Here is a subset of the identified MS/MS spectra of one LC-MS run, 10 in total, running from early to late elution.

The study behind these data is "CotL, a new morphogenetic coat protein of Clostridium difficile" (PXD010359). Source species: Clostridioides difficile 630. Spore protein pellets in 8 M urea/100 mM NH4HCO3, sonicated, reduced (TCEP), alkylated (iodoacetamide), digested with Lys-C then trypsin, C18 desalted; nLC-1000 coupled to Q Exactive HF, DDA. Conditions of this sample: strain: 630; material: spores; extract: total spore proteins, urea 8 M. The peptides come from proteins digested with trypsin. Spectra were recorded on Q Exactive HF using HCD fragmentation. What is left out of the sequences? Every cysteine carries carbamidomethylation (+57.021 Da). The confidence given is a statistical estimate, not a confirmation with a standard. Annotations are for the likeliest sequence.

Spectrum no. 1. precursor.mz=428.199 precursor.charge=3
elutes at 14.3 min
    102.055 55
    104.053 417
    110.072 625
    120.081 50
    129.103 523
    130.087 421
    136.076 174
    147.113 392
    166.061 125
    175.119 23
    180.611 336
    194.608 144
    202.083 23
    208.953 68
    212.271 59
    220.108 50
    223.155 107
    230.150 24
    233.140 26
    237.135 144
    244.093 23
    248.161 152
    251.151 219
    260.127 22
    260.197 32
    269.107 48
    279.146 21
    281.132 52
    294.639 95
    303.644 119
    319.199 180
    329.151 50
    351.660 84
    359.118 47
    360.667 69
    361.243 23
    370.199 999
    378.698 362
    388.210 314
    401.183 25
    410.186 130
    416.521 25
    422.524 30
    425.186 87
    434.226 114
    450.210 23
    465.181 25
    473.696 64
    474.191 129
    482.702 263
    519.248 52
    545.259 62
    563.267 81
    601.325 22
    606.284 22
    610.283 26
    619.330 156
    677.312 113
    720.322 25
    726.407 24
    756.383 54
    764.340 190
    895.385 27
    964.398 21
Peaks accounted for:
- y_1 +K, 147.113
- y_2 +T, 248.161
- y_3 +A, 319.199
- y_4 +D, 434.226
- y_5 +E, 563.267
- y_6 +N, 677.312
- y_7 +S, 764.340
- y_8 +M, 895.385
- b_2 +HI, 251.151
- b_3 +H, 388.210
- b_3^2+, 194.608
- b_4 +M, 519.248
- b_4^2+, 260.127
- b_5 +S, 606.284
- b_5^2+, 303.644
- b_6 +N, 720.322
- b_6^2+, 360.667
- b_7^2+ +E, 425.186
- b_8 +D, 964.398
- b_8^2+, 482.702
- y_1-H2O, 129.103
- y_1-NH3, 130.087
- y_2-H2O, 230.150
- y_5-H2O, 545.259
- b_2-H2O, 233.140
- b_3-H2O, 370.199
- b_5-H2O^2+, 294.639
- b_6-H2O^2+, 351.660
- b_8-H2O^2+, 473.696
- b_8-NH3^2+, 474.191
- a_2, 223.155
- precursor-NH3^3+, 422.524
- int. SN, 202.083
- int. NE, 244.093
- int. HM, 269.107
- int. NED, 359.118
- immonium E, 102.055
- immonium M, 104.053
- immonium H, 110.072
ID: HIHMSNEDATK
Estimated probability: 0.99
Other contenders: nothing close

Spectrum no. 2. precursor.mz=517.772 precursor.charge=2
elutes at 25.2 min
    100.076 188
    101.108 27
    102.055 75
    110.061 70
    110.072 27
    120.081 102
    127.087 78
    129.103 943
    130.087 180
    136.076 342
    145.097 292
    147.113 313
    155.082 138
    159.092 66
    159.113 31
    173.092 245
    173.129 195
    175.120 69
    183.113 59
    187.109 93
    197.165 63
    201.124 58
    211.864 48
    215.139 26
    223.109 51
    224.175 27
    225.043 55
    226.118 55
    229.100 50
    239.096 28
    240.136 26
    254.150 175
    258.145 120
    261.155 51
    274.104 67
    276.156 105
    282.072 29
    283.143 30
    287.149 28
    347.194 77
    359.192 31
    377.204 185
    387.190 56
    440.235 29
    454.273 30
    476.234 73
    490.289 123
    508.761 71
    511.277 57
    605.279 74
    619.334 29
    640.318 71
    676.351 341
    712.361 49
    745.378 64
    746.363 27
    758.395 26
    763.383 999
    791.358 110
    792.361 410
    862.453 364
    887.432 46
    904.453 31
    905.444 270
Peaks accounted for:
- y_1 +K, 147.113
- y_2 +E, 276.156
- y_3 +T, 377.204
- y_4 +L, 490.289
- y_5 +E, 619.334
- y_6 +G, 676.351
- y_7 +S, 763.383
- y_8 +V, 862.453
- b_2 +AT, 173.092
- b_4 +VS, 359.192
- y_1-H2O, 129.103
- y_1-NH3, 130.087
- y_2-H2O, 258.145
- y_7-H2O, 745.378
- y_7-NH3, 746.363
- b_2-H2O, 155.082
- b_3-H2O, 254.150
- a_2, 145.097
- int. VS-CO, 159.113
- int. TV-CO, 173.129
- int. TV-H2O, 183.113
- int. VS, 187.109
- int. TV, 201.124
- int. LT, 215.139
- int. SGE, 274.104
- int. SGEL, 387.190
- immonium K, 101.108
- immonium E, 102.055
ID: ATVSGELTEK
Estimated probability: 0.99
Other contenders: nothing close
Probable co-eluting peptide: KLWEEAEK (2+, m/z 516.77): y_3 347.194, y_4 476.234, y_5 605.279, y_6 791.358

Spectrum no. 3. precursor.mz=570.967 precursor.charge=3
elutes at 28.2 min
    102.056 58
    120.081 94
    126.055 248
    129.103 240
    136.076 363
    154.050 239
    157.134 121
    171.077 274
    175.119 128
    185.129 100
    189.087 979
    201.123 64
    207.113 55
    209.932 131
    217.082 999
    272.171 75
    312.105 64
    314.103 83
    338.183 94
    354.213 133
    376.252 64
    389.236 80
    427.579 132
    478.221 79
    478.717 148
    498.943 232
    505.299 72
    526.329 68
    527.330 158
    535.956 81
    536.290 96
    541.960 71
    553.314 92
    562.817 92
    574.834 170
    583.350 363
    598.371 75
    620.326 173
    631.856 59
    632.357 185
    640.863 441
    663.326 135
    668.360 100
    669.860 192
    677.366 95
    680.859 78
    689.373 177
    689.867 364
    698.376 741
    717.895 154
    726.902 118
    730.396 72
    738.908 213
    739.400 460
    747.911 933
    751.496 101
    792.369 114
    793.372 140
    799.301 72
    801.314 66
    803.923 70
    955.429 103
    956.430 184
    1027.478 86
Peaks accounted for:
- y_1 +R, 175.119
- y_2 +P, 272.171
- y_6, 751.496
- y_6^2+, 376.252
- y_9^2+ +SGR, 526.329
- y_10^2+ +N, 583.350
- y_11^2+ +D, 640.863
- y_12^2+ +D, 698.376
- y_13^2+ +V, 747.911
- y_13^3+, 498.943
- y_14^3+ +E, 541.960
- b_2 +SE, 217.082
- y_10-NH3^2+, 574.834
- y_11-H2O^2+, 631.856
- y_11-NH3^2+, 632.357
- y_12-H2O^2+, 689.373
- y_12-NH3^2+, 689.867
- y_13-H2O^2+, 738.908
- y_13-NH3^2+, 739.400
- y_14-NH3^2+, 803.923
- a_2, 189.087
- immonium E, 102.056
ID: SEVDDNSGRPLLRPR
Estimated probability: 0.99
Other contenders: nothing close

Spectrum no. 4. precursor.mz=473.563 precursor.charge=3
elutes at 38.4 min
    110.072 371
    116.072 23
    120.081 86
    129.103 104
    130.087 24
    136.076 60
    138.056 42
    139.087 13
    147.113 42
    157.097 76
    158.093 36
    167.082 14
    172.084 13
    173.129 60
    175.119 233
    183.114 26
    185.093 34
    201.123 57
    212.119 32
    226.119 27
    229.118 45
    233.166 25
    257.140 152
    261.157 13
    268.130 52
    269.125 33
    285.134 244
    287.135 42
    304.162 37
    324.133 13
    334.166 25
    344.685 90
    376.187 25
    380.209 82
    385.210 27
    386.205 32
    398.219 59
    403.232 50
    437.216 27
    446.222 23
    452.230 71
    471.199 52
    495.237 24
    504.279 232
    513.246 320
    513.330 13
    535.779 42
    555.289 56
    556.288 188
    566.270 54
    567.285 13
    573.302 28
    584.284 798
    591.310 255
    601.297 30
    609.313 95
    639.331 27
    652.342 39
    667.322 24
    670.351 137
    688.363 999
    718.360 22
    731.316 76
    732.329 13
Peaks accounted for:
- y_1 +R, 175.119
- y_2 +E, 304.162
- y_3 +V, 403.232
- y_4 +T, 504.279
- y_5 +S, 591.310
- y_6 +P, 688.363
- y_6^2+, 344.685
- b_2 +HF, 285.134
- b_3 +L, 398.219
- b_4 +D, 513.246
- b_5 +A, 584.284
- b_6 +M[+15.9949], 731.316
- y_1-NH3, 158.093
- y_2-NH3, 287.135
- y_3-NH3, 386.205
- y_5-H2O, 573.302
- y_6-H2O, 670.351
- b_3-H2O, 380.209
- b_4-H2O, 495.237
- b_5-H2O, 566.270
- b_6-CH4SO, 667.322
- a_2, 257.140
- a_5, 556.288
- precursor-CH4SO^3+, 452.230
- int. PS-CO, 157.097
- int. PS-H2O, 167.082
- int. TV-CO, 173.129
- int. TV-H2O, 183.114
- int. PS, 185.093
- int. TV, 201.123
- int. LD, 229.118
- int. FLD, 376.187
- int. PSTV, 385.210
- immonium H, 110.072
- immonium F, 120.081
ID: HFLDAM[+15.9949]PSTVER
Estimated probability: 0.99
Other contenders: nothing close

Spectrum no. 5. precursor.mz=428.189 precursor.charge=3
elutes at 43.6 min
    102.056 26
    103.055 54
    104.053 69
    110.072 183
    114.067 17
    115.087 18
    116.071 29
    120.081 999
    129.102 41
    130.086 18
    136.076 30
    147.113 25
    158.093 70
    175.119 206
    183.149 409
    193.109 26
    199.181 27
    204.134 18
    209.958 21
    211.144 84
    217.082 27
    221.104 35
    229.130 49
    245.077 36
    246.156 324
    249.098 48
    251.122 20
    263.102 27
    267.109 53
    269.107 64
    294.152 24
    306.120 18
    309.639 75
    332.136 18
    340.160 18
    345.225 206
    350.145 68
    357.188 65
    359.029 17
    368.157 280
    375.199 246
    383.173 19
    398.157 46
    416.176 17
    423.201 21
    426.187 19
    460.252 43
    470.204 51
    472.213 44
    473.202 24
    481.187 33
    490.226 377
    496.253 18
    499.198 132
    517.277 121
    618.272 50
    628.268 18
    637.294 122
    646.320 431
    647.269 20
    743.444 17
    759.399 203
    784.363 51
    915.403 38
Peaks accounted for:
- y_1 +R, 175.119
- y_2 +A, 246.156
- y_3 +E, 375.199
- y_4 +D, 490.226
- y_5 +F, 637.294
- y_6 +F, 784.363
- y_7 +M, 915.403
- b_3 +TEH, 368.157
- b_4 +M, 499.198
- y_1-NH3, 158.093
- y_2-NH3, 229.130
- y_3-H2O, 357.188
- y_4-H2O, 472.213
- y_4-NH3, 473.202
- b_3-H2O, 350.145
- b_4-H2O, 481.187
- a_3, 340.160
- int. DE-CO, 217.082
- int. DE, 245.077
- int. EH-H2O, 249.098
- int. FD, 263.102
- int. EH, 267.109
- int. HM, 269.107
- int. HMF, 416.176
- int. MFF, 426.187
- immonium E, 102.056
- immonium M, 104.053
- immonium H, 110.072
- immonium F, 120.081
ID: TEHMFFDEAR
Estimated probability: 0.99
Other contenders: nothing close

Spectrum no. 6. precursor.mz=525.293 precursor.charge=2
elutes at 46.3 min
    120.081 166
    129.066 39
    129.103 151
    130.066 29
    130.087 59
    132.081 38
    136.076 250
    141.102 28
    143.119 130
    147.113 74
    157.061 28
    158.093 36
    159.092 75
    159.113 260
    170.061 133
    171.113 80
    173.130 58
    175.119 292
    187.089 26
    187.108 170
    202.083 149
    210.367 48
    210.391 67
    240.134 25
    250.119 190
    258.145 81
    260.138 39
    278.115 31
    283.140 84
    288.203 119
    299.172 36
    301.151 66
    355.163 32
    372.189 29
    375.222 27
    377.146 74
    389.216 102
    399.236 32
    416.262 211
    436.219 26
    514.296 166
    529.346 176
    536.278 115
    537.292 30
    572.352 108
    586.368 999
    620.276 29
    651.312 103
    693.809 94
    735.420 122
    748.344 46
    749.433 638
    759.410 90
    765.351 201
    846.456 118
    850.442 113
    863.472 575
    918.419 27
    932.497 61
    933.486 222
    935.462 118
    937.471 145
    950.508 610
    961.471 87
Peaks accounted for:
- y_1 +R, 175.119
- y_2 +L, 288.203
- y_3 +Q, 416.262
- y_4 +L, 529.346
- y_5 +G, 586.368
- y_6 +Y, 749.433
- y_6^2+, 375.222
- y_7 +N, 863.472
- y_8 +S, 950.508
- b_2 +VS, 187.108
- b_3 +N, 301.151
- y_1-NH3, 158.093
- y_3-NH3, 399.236
- y_7-NH3, 846.456
- y_8-H2O, 932.497
- y_8-NH3, 933.486
- b_3-H2O, 283.140
- a_2, 159.113
- int. GL-CO, 143.119
- int. GL, 171.113
- int. SN, 202.083
- int. NY-CO, 250.119
- int. NY, 278.115
- int. GLQ, 299.172
- immonium Y, 136.076
ID: VSNYGLQLR
Estimated probability: 0.90
Other contenders: nothing close

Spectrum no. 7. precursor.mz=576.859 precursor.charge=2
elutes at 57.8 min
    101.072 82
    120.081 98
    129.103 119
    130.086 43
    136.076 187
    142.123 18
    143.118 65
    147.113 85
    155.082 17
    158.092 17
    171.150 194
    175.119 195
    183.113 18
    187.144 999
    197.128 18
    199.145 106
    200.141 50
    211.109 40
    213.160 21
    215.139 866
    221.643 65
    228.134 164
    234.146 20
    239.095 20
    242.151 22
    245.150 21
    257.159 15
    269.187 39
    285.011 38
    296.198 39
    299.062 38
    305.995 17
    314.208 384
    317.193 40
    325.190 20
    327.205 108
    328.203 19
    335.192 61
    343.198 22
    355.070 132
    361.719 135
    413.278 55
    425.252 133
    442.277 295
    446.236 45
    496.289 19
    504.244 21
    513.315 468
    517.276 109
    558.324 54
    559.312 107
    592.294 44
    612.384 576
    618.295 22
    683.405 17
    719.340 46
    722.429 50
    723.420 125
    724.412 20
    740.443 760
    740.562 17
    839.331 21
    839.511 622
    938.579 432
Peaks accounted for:
- y_1 +R, 175.119
- y_4 +PAV, 442.277
- y_5 +A, 513.315
- y_5^2+, 257.159
- y_6 +V, 612.384
- y_7 +Q, 740.443
- y_8 +V, 839.511
- y_9 +V, 938.579
- b_2 +TI, 215.139
- b_3 +V, 314.208
- b_4 +V, 413.278
- y_1-NH3, 158.092
- y_4-NH3, 425.252
- y_5-NH3, 496.289
- y_7-NH3, 723.420
- b_2-H2O, 197.128
- b_3-H2O, 296.198
- a_2, 187.144
- int. VV-CO, 171.150
- int. VV, 199.145
- int. VQ-CO, 200.141
- int. IV, 213.160
- int. VQ, 228.134
- int. VVQ, 327.205
- immonium Q, 101.072
ID: TIVVQVAPAVR
Estimated probability: 0.99
Other contenders: nothing close

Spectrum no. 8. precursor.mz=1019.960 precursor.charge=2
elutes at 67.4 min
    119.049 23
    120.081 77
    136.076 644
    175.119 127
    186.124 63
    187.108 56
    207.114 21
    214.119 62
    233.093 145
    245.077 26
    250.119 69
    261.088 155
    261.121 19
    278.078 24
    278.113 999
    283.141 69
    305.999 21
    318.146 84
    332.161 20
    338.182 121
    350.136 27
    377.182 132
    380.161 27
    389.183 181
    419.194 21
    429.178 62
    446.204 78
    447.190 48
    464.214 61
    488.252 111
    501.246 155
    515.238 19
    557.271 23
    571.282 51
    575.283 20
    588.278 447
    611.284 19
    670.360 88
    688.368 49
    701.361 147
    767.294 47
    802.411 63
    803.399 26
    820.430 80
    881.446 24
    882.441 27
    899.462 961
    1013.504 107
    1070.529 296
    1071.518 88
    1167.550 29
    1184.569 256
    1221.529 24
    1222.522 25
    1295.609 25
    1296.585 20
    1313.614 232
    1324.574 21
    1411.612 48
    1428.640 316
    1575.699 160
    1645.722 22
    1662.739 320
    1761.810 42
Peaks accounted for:
- y_1 +R, 175.119
- y_2 +Y, 338.182
- y_3 +Y, 501.246
- y_4 +S, 588.278
- y_5 +L, 701.361
- y_6 +T, 802.411
- y_7 +P, 899.462
- y_8 +N, 1013.504
- y_9 +G, 1070.529
- y_10 +N, 1184.569
- y_11 +E, 1313.614
- y_12 +D, 1428.640
- y_13 +F, 1575.699
- y_14 +S, 1662.739
- y_15 +V, 1761.810
- b_2 +YN, 278.113
- b_3 +V, 377.182
- b_4 +S, 464.214
- b_5 +F, 611.284
- y_7-H2O, 881.446
- y_7-NH3, 882.441
- y_10-NH3, 1167.550
- y_11-H2O, 1295.609
- y_11-NH3, 1296.585
- y_12-NH3, 1411.612
- y_14-NH3, 1645.722
- b_2-NH3, 261.088
- b_4-H2O, 446.204
- b_4-NH3, 447.190
- a_2, 250.119
- int. NV-CO, 186.124
- int. VS, 187.108
- int. NV, 214.119
- int. DE, 245.077
- int. SFD, 350.136
- immonium F, 120.081
- immonium Y, 136.076
ID: YNVSFDENGNPTLSYYR
Estimated probability: 0.99
Other contenders: nothing close

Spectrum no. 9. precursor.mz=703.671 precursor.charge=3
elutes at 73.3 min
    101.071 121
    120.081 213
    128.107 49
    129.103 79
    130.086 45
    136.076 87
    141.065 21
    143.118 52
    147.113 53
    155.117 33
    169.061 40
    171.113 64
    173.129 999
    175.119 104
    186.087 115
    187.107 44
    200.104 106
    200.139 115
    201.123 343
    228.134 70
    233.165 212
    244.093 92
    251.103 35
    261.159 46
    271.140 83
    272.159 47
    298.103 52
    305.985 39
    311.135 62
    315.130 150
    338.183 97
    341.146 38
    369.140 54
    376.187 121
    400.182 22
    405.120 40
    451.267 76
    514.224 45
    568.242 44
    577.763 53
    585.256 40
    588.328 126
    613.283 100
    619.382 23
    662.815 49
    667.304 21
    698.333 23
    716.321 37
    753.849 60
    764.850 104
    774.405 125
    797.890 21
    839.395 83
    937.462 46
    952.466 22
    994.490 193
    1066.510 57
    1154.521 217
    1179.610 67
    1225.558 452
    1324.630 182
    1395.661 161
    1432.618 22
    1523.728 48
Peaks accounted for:
- y_1 +R, 175.119
- y_2 +Y, 338.183
- y_3 +L, 451.267
- y_4 +H, 588.328
- y_5 +W, 774.405
- y_6 +Y, 937.462
- y_7 +G, 994.490
- y_8 +C, 1154.521
- y_8^2+, 577.763
- y_9 +A, 1225.558
- y_9^2+, 613.283
- y_10 +V, 1324.630
- y_10^2+, 662.815
- y_11 +A, 1395.661
- y_11^2+, 698.333
- y_12 +Q, 1523.728
- y_13^2+ +A, 797.890
- b_2 +TV, 201.123
- b_3 +A, 272.159
- y_12-NH3^2+, 753.849
- a_2, 173.129
- int. VA-CO, 143.118
- int. VA, 171.113
- int. AN, 186.087
- int. AQ, 200.104
- int. NE, 244.093
- int. AQA, 271.140
- int. ANE, 315.130
- int. EAQA, 400.182
- immonium Q, 101.071
- immonium Y, 136.076
ID: TVANEAQAVACGYWHLYR
Estimated probability: 0.99
Other contenders: nothing close

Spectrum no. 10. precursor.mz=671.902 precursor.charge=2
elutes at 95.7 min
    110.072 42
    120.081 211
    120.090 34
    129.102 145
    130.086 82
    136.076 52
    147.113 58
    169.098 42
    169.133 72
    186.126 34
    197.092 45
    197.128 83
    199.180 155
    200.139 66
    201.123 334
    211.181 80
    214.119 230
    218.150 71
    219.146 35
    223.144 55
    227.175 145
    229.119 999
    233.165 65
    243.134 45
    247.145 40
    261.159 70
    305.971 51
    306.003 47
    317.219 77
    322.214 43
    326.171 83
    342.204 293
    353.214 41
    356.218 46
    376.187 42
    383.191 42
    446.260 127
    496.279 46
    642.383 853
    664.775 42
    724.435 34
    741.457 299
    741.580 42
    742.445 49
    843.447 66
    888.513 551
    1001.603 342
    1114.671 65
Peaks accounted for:
- y_1 +K, 147.113
- y_3 +GL, 317.219
- y_4 +E, 446.260
- y_6 +PV, 642.383
- y_7 +V, 741.457
- y_8 +F, 888.513
- y_9 +L, 1001.603
- b_2 +VE, 229.119
- b_3 +I, 342.204
- y_1-H2O, 129.102
- y_1-NH3, 130.086
- a_2, 201.123
- int. VP-CO, 169.133
- int. VP, 197.128
- int. IL-CO, 199.180
- int. IL, 227.175
- int. LF-CO, 233.165
- int. EI, 243.134
- int. FV, 247.145
- int. LF, 261.159
- int. PVE, 326.171
- int. EIL, 356.218
- int. PVEG, 383.191
- int. PVEGL, 496.279
- immonium F, 120.081
ID: VEILFVPVEGLK
Estimated probability: 0.99
Other contenders: nothing close